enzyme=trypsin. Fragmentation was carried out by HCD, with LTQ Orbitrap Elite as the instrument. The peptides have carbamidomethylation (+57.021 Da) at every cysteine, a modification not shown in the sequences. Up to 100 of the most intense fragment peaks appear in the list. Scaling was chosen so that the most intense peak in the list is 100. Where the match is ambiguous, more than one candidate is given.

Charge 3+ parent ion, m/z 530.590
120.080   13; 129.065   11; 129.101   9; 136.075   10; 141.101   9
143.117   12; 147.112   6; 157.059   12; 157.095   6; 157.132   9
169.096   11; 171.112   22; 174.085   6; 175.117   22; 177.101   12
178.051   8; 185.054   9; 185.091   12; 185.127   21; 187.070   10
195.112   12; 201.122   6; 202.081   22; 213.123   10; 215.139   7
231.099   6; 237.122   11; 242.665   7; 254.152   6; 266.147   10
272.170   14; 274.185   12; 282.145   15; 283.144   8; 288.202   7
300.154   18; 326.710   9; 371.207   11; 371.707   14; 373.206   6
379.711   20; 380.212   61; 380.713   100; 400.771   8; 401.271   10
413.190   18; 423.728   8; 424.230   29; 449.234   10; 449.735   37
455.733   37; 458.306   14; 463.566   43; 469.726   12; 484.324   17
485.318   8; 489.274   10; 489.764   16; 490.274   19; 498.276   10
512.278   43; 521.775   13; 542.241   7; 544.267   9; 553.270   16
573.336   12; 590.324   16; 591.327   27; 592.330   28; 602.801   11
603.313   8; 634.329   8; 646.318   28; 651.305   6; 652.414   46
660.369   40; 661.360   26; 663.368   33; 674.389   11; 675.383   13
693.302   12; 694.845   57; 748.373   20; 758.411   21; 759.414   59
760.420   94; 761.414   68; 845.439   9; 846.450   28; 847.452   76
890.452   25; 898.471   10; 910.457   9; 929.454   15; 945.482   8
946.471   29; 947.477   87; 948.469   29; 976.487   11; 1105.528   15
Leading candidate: SNPSVEEVNAEMKR
Chance of being right: 0.99
Runners-up: none
Mods: none
Molecular formula: C64H108N20O25S
Theoretical neutral mass: 1588.7515 Da
Explained intensity: 19%
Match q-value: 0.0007
Order taken from the database: S1-N2, A10-K13
Peak annotations: {"175.117": "y1", "634.329": "y5", "748.373": "y6", "847.452": "y7", "424.230": "y7 2+", "976.487": "y8", "1105.528": "y9", "553.270": "y9 2+", "602.801": "y10 2+", "646.318": "y11 2+", "694.845": "y12 2+", "463.566": "y12 3+", "202.081": "b2", "544.267": "y9-H2O 2+", "185.054": "b2-NH3", "174.085": "a2"}